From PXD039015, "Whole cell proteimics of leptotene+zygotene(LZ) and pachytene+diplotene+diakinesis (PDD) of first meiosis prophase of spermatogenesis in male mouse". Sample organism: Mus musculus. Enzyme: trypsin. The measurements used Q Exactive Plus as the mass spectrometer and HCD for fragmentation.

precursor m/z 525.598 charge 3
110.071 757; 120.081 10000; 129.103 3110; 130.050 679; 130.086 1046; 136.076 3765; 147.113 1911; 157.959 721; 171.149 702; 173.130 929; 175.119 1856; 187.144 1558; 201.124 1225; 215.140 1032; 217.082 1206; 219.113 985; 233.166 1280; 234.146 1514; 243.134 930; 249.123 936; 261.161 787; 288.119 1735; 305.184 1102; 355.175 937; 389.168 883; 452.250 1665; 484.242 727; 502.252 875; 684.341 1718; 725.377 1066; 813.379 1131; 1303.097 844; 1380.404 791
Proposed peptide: LTSEAFIETMFASK - firm, 99%
Chemical formula: C71H111N15O23S
Explained intensity: 70%
From protein: Xaa-Pro aminopeptidase 3 (Xpnpep3, B7ZMP1)
Organism: Mus musculus
Precursor neutral mass: 1573.772 Da
Order not fixed by the main ion series: L1-T2, S3-A5, F6-I7, T9-M10
Marked peaks: 147.113 -> y1, 234.146 -> y2, 305.184 -> y3, 452.250 -> y4, 684.341 -> y6, 813.379 -> y7, 215.140 -> b2, 502.252 -> b5, 129.103 -> y1-H2O, 130.086 -> y1-NH3, 484.242 -> b5-H2O, 187.144 -> a2, 217.082 -> internal-SE, 219.113 -> internal-AF, 233.166 -> internal-FI-CO, 243.134 -> internal-IE, 261.161 -> internal-FI, 288.119 -> internal-SEA, 389.168 -> internal-TSEA, 120.081 -> Imm-F